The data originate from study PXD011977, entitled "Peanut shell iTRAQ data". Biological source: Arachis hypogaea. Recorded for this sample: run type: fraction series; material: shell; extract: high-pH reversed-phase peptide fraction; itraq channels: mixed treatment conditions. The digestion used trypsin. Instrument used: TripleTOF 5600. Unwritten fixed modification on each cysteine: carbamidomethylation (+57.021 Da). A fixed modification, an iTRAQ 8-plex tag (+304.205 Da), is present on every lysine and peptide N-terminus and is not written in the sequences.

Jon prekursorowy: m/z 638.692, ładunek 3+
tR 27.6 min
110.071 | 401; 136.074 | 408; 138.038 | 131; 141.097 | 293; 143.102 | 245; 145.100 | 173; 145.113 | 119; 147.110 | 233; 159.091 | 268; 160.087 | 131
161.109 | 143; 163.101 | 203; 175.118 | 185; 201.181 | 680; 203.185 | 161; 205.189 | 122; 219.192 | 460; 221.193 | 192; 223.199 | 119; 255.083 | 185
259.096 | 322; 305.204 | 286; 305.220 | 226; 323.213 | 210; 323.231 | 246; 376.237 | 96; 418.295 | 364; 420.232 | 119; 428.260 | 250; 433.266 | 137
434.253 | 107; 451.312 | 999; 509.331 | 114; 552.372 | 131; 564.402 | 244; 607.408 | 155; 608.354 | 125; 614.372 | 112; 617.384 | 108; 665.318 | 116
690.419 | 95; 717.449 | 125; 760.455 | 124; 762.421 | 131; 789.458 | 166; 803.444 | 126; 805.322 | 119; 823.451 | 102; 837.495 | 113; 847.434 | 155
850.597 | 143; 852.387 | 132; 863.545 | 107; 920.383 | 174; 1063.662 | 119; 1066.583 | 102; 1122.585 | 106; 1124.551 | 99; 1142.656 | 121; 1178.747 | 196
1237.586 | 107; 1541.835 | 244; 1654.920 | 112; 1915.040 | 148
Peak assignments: 451.31 -> y1 +K; 564.40 -> y2 +L; 863.55 -> y5 +GEI; 1063.66 -> y7 +SI; 420.23 -> b1 +D; 665.32 -> b4 +GMG; 1237.59 -> b10
Interpretation: DGMGADSIGEILK (highly likely, 90%)
PTMs: only the fixed ones
Molecular formula: C68[13C]14H140N20[15N]2O27S
Cleavages seen: 7 of 12
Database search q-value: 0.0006
Precursor neutral mass: 1913.054 Da
Residues whose order the peaks leave open: G2-G4, A5-D6, S7-I8, G9-E10